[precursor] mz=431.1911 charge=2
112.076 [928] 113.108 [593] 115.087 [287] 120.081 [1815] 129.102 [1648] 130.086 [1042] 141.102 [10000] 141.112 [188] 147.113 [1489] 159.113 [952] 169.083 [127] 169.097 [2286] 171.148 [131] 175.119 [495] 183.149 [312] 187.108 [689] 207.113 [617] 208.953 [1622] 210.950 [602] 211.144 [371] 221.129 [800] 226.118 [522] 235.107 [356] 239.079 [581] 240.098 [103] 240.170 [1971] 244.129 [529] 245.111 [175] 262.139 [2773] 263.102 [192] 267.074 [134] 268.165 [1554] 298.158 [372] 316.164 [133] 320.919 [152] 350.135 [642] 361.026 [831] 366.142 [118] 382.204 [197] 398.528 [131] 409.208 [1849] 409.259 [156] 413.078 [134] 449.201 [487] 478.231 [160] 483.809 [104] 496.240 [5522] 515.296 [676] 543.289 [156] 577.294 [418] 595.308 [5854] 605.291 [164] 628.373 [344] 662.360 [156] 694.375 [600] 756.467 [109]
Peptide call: S(ph)VVSFDK, 99%
Molecular formula: C35H57N8O15P
Calculated mass: 860.3681 Da
Error: -0.5 ppm
Share of listed intensity explained: 60%
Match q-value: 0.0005
Source protein: Scaffold attachment factor B1 (SAFB, Q15424)
Residues whose order the peaks leave open: none
Annotation: 120.081: immonium F, 129.102: y1-H2O, 130.086: y1-NH3, 147.113: y1, 159.113: int(VS-CO), 169.097: b2-H3PO4, 187.108: int(VS), 207.113: int(SF-CO), 235.107: int(SF), 239.079: a2, 244.129: y2-H2O, 245.111: y2-NH3, 262.139: y2, 263.102: int(FD), 267.074: b2, 268.165: b3-H3PO4, 298.158: y5++, 350.135: int(SFD), 366.142: b3, 382.204: precursor-H3PO4++, 409.208: y3, 449.201: int(VSFD), 478.231: y4-H2O, 496.240: y4, 577.294: y5-H2O, 595.308: y5, 694.375: y6

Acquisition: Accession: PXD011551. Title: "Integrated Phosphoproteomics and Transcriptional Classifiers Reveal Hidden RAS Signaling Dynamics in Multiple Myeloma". The sample is from Homo sapiens. Recorded for this sample: health: multiple myeloma; strain: AMO-1; extract: phosphopeptide enrichment (Fe3+-IMAC). The protein sample was treated with trypsin for digestion. Fragment spectra were generated by HCD and measured on Q Exactive Plus.